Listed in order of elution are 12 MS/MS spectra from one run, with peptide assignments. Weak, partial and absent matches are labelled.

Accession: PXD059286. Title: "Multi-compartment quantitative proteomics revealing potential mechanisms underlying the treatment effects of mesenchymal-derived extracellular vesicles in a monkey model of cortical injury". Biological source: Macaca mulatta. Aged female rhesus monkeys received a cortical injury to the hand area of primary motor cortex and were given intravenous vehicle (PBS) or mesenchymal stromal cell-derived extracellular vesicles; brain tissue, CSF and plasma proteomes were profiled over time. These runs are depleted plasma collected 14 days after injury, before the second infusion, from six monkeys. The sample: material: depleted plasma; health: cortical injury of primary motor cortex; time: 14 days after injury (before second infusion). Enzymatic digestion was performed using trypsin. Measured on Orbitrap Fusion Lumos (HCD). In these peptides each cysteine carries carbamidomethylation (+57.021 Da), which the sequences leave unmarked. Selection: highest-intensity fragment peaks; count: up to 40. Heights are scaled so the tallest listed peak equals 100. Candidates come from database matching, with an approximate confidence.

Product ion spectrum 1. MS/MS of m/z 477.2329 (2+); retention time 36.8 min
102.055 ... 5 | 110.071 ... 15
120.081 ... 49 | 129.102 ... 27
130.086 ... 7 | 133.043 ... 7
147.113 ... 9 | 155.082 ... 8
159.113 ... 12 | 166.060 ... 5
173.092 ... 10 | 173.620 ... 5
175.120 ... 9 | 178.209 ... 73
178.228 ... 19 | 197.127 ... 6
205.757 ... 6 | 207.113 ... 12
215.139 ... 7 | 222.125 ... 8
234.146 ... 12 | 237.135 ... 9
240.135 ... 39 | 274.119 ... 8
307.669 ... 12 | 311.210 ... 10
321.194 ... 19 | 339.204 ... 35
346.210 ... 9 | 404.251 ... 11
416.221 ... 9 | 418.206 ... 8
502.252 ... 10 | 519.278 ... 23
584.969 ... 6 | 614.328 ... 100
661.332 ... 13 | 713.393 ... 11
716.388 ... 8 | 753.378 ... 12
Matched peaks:
mz,ion
102.06,a(1)
120.08,F immonium
129.10,y(1)-H2O
130.09,y(1)-NH3
147.11,y(1)
173.09,a(2)
234.15,y(2)
404.25,y(4)
502.25,y(5)-NH3
519.28,y(5)
753.38,y(7)
Assignment: EASFDGISK
Probability correct: 0.90
Bonds covered: 5 of 8
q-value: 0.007

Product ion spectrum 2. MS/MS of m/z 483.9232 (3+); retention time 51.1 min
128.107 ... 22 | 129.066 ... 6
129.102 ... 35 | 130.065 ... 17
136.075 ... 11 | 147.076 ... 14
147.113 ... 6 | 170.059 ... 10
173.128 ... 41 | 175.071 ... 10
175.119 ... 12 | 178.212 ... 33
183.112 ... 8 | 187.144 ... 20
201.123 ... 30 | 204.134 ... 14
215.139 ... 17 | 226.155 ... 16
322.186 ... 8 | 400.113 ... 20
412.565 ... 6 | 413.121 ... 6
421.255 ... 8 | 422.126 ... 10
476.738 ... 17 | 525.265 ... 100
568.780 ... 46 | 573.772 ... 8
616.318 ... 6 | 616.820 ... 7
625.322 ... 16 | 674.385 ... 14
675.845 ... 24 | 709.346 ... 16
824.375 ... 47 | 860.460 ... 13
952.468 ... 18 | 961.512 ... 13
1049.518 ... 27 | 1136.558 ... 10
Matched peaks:
mz,ion
129.10,y(1)-H2O
147.11,y(1)
173.13,a(2)
183.11,b(2)-H2O
201.12,b(2)
525.27,y(10)++
616.32,y(12)-H2O++
616.82,y(12)-H2O++ isotope
625.32,y(12)++
675.85,y(13)++
1049.52,y(10)
Assignment: VTVTGFRPGGAMEK
Probability correct: 0.85
Bonds covered: 4 of 13
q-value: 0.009

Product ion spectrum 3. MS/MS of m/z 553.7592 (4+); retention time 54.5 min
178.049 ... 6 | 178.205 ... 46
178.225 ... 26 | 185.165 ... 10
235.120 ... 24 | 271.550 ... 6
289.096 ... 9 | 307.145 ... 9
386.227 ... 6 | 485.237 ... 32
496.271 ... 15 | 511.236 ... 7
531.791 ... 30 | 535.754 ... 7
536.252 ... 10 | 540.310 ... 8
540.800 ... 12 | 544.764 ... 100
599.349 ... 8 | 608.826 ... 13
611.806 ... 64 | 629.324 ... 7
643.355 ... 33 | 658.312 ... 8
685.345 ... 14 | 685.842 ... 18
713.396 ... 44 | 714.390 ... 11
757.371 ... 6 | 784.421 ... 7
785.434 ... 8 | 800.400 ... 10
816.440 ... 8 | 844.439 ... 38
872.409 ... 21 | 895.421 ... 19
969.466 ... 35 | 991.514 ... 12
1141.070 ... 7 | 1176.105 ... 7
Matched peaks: none made
Assignment: unknown

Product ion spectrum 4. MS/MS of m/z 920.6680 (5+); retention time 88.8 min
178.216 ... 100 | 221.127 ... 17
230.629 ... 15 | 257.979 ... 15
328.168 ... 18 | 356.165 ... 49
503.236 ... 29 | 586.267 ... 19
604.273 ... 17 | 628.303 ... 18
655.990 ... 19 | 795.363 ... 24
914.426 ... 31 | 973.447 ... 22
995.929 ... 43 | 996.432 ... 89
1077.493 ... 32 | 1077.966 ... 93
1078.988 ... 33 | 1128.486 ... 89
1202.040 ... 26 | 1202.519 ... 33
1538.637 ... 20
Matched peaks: none made
Assignment: unidentified

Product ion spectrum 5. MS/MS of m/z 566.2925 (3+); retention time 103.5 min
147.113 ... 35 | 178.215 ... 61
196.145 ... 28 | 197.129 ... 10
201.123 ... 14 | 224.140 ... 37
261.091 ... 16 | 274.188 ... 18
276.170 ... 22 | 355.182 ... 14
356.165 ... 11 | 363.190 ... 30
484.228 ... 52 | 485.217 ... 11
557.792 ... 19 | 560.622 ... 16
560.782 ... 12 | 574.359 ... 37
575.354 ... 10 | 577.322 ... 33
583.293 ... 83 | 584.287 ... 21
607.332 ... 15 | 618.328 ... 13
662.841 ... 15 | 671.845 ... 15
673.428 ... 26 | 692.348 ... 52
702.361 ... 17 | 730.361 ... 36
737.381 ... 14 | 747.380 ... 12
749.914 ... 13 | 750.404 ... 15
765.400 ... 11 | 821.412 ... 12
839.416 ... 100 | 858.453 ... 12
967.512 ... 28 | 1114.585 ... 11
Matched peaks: none made
Assignment: unassigned

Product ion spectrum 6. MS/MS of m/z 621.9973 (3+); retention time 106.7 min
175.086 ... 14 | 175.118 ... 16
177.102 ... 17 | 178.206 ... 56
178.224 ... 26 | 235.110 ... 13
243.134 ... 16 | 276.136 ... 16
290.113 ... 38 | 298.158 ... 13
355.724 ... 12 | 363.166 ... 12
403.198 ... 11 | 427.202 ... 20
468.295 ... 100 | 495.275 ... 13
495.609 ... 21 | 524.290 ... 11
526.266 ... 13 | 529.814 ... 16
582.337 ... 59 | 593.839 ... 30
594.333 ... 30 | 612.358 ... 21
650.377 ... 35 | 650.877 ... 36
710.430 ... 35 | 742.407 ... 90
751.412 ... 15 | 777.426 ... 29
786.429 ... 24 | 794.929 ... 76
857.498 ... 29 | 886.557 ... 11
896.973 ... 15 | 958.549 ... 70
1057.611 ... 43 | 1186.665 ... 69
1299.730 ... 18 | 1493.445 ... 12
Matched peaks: none made
Assignment: no reliable match

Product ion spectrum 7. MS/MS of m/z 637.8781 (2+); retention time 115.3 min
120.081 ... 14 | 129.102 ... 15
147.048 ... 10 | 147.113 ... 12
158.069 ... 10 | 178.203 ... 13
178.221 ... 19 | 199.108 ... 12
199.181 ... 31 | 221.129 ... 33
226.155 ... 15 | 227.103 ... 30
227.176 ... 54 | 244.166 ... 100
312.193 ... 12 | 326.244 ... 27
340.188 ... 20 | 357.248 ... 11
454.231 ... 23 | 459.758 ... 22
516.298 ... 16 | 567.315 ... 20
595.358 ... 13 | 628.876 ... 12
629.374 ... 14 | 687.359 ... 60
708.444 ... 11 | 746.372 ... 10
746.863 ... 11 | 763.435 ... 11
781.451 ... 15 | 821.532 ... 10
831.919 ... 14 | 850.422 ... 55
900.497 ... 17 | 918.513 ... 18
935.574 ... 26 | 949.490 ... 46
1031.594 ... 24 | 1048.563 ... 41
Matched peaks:
mz,ion
120.08,F immonium
129.10,y(1)-H2O
147.11,y(1)
226.16,y(2)-H2O
244.17,y(2)
357.25,y(3)
459.76,b(8)++
516.30,b(9)++
628.88,parent-H2O++
629.37,parent-NH3++
900.50,b(8)-H2O
918.51,b(8)
1031.59,b(9)
Assignment: QGFSKEIKIPK
Probability correct: 0.50
Likely co-fragmented peptide: LLVVYPWTQR, charge 2, m/z 637.87; its peaks: b(2) 227.18, b(3) 326.24, y(5) 687.36, y(6) 850.42, y(7) 949.49, y(8) 1048.56

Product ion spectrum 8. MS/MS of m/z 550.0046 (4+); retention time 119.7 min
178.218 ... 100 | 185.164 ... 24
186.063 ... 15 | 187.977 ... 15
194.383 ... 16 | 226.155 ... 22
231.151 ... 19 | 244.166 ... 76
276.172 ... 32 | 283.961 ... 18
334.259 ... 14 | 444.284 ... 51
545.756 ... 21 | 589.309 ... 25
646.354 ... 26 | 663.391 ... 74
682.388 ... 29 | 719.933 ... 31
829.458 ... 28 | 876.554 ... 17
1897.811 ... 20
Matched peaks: none made
Assignment: unassigned

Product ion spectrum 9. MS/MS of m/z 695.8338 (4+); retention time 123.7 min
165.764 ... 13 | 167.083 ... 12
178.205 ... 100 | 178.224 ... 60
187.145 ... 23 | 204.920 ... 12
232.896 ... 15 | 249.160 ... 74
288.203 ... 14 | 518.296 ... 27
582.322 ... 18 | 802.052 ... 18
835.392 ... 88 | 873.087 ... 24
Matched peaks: none made
Assignment: unknown

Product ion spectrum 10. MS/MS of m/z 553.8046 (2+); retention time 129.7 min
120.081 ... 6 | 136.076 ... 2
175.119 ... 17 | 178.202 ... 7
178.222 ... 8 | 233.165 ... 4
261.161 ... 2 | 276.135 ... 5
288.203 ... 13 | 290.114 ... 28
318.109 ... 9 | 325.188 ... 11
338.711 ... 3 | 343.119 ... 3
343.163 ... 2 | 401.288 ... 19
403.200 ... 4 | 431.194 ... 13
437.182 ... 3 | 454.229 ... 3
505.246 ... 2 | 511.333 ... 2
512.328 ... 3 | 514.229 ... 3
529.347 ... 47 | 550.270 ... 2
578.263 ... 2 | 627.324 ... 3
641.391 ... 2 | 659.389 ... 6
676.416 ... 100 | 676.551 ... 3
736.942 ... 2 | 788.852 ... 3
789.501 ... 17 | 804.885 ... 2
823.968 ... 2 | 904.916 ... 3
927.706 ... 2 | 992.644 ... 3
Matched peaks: none made
Assignment: no peptide assigned

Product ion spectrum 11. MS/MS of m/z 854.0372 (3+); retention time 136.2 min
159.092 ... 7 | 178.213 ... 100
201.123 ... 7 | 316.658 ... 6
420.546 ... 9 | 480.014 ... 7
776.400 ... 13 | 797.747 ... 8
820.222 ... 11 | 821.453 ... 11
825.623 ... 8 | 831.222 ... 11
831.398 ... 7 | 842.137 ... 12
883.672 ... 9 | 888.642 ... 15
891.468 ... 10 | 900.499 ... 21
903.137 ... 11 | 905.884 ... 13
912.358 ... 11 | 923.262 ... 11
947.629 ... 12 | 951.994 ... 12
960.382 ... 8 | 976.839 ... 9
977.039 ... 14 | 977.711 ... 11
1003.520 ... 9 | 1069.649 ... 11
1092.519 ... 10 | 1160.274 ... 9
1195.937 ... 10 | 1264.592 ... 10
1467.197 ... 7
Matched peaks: none made
Assignment: unknown

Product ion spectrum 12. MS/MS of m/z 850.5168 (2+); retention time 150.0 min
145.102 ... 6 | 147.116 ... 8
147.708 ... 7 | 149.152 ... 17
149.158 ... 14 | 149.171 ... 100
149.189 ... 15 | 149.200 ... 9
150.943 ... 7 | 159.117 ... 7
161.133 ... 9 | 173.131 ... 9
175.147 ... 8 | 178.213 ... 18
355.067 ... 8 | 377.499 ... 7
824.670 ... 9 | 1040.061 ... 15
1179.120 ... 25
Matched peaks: none made
Assignment: no confident match